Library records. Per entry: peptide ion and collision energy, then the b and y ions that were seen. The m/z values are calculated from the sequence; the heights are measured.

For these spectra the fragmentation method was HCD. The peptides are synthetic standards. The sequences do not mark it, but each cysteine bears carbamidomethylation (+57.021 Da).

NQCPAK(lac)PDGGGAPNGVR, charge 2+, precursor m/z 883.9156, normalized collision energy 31
175.119(9) = y1
243.109(29) = b2
274.187(1) = y2
331.209(2) = y3
364.196(1) = y8^2
498.746(3) = y11^2
500.192(1) = b4
542.305(12) = y5
571.229(1) = b5
598.805(4) = y12^2
670.363(2) = y7
682.849(8) = y14^2
727.385(1) = y8
762.865(1) = y15^2
784.406(24) = y9
899.433(1) = y10
996.486(100) = y11
1196.602(7) = y12
1267.639(4) = y13
1364.692(26) = y14

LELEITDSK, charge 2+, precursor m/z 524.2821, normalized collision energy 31
147.113(31) = y1
234.145(30) = y2
243.134(100) = b2
346.677(3) = y6^2
349.172(15) = y3
356.218(21) = b3
403.219(3) = y7^2
450.219(40) = y4
485.261(8) = b4
563.304(40) = y5
692.346(37) = y6
805.430(90) = y7
934.473(14) = y8

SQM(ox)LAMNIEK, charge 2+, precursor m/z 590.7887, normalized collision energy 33
147.113(49) = y1
216.098(100) = b2
276.155(21) = y2
363.133(28) = b3
389.239(17) = y3
476.217(4) = b4
483.243(5) = y8^2
503.282(24) = y4
547.254(4) = b5
634.323(47) = y5
705.360(82) = y6
818.444(59) = y7
965.479(55) = y8

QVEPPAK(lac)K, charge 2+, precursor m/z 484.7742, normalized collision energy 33
147.113(9) = y1
228.134(10) = b2
258.163(7) = y4^2
306.689(38) = y5^2
347.229(15) = y2
357.177(4) = b3
418.266(7) = y3
515.319(44) = y4
612.372(100) = y5
741.414(12) = y6
822.436(1) = b7
840.483(3) = y7

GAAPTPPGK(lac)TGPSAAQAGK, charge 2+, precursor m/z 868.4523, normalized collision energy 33
129.066(2) = b2
147.113(3) = y1
200.103(3) = b3
204.134(6) = y2
275.171(7) = y3
297.156(4) = b4
398.203(3) = b5
403.230(3) = y4
474.267(3) = y5
495.256(1) = b6
545.304(1) = y6
621.328(8) = y13^2
669.854(100) = y14^2
720.378(1) = y15^2
729.389(4) = y8
786.410(6) = y9
804.423(3) = y17^2
887.458(8) = y10
950.494(1) = b10
1087.574(2) = y11
1144.596(5) = y12
1241.648(17) = y13
1262.638(1) = b14
1338.701(27) = y14
1439.749(3) = y15
1536.802(2) = y16

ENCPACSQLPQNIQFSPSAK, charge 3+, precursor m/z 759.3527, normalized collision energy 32
147.113(71) = y1
201.621(2) = y4^2
218.150(33) = y2
244.093(25) = b2
305.182(4) = y3
402.235(100) = y4
404.123(38) = b3
439.243(7) = y8^2
489.267(54) = y5
560.293(3) = y10^2
572.213(18) = b5
608.820(78) = y11^2
636.335(44) = y6
665.362(14) = y12^2
732.244(16) = b6
764.394(52) = y7
819.276(2) = b7
877.478(14) = y8
936.967(8) = y17^2
947.335(23) = b8
991.521(38) = y9
1060.419(17) = b9
1119.579(18) = y10
1216.632(82) = y11
1329.716(1) = y12